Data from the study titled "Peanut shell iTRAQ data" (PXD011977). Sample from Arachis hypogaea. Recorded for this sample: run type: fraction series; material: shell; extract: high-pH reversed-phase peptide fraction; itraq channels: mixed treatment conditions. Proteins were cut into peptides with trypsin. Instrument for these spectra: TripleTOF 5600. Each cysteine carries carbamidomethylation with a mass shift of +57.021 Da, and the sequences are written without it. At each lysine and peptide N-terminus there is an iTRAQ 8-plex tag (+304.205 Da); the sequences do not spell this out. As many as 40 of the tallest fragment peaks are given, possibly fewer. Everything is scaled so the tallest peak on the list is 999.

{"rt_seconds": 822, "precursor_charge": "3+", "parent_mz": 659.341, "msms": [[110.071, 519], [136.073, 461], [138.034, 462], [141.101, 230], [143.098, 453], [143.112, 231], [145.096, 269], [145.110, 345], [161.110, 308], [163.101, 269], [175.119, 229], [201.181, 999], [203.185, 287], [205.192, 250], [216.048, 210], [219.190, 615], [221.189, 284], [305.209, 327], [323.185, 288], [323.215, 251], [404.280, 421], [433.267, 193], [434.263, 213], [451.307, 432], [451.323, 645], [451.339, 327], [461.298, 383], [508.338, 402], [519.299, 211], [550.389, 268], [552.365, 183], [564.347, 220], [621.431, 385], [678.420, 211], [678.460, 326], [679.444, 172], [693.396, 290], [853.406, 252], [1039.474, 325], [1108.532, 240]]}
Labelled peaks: y1 +K 451.323, y2 +V 550.389, y3 +A 621.431, b1 +V 404.280, b2 +G 461.298, b4 +MT 693.396, b5 +C 853.406, b7 +EG 1039.474, a3 564.347
Interpretation: VGMTCEGCVGAVK (0.99)
Calculated mass: 1975.0150 Da | Bonds covered: 8 of 12 | Observed mass: 1975.001 Da | Stretches of unproven order: M3-T4, E6-G7, C8-G10